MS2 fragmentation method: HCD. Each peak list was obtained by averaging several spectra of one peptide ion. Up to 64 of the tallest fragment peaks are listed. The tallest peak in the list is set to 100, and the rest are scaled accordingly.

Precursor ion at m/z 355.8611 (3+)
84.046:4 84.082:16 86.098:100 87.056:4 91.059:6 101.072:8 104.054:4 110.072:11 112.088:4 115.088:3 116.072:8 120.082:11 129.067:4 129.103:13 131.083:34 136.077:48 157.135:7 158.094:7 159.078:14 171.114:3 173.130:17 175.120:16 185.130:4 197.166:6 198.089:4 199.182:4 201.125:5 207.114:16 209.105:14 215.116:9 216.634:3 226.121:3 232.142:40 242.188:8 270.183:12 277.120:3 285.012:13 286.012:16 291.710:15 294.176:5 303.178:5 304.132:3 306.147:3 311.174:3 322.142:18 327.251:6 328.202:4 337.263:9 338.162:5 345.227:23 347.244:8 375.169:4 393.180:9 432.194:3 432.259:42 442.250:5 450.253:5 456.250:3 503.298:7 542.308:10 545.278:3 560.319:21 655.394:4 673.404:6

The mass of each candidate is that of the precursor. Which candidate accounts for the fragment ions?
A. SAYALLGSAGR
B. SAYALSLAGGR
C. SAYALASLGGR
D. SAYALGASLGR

Final answer: D, SAYALGASLGR. b and y ions with a match: 8 for A, 7 for B, 7 for C and 11 for D.

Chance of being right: 99%
Explained peaks: imm(L/I) 86.098, int GA-CO 101.072, imm(R-NH3) 112.088, int GA 129.067, a2+ 131.083, imm(Y) 136.077, int AL-CO 157.135, y1-NH3+ 158.094, b2+ 159.078, int LG 171.114, int SL-CO 173.130, y1+ 175.120, int AL 185.130, int SL 201.125, y2-NH3+ 215.116, y4++ 216.634, y2+ 232.142, y9+++ 303.178, b3-H2O+ 304.132, int AYA 306.147, b3+ 322.142, y3-NH3+ 328.202, y3+ 345.227, b4-H2O+ 375.169, b4+ 393.180, y4+ 432.259, y5+ 503.298, y6-H2O+ 542.308, b6-H2O+ 545.278, y6+ 560.319, y7-H2O+ 655.394, y7+ 673.404